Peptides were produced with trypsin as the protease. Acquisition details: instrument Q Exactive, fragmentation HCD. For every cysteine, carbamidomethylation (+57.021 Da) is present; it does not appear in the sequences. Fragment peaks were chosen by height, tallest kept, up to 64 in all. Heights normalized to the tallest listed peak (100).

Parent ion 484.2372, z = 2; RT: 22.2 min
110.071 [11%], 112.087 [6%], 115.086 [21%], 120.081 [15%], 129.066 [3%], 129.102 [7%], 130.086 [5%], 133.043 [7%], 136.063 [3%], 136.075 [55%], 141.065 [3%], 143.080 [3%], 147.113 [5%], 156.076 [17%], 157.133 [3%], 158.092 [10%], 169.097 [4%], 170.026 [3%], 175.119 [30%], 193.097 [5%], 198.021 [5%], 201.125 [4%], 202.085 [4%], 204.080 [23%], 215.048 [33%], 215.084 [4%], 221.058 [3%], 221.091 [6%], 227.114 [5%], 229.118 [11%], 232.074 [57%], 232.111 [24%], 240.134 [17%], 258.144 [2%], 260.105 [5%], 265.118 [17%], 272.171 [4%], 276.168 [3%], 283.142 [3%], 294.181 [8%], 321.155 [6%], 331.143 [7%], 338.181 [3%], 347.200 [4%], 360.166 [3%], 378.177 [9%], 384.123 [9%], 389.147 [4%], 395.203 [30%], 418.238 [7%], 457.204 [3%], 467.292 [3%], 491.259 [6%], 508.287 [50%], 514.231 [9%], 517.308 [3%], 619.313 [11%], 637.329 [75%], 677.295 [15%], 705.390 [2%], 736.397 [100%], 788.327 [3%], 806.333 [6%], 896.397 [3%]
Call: ACVEIGYR, 99%
PTMs: only the fixed ones; Elemental formula: C41H66N12O13S; Error: +0.6 ppm; Share of listed intensity explained: 66%
What each peak is: Imm-R-NH3 (112.087) | Imm-C(cam) (133.043) | Imm-Y (136.075) | y1-NH3 (158.092) | y1 (175.119) | internal GY-CO (193.097) | internal VE-CO (201.125) | a2 (204.080) | internal GY (221.091) | internal VE (229.118) | b2 (232.074) | internal CV-CO (232.111) | internal CV (260.105) | y2-NH3 (321.155) | b3 (331.143) | y2 (338.181) | y3-NH3 (378.177) | internal CVE (389.147) | y3 (395.203) | y4-NH3 (491.259) | y4 (508.287) | y5-H2O (619.313) | y5 (637.329) | y6 (736.397)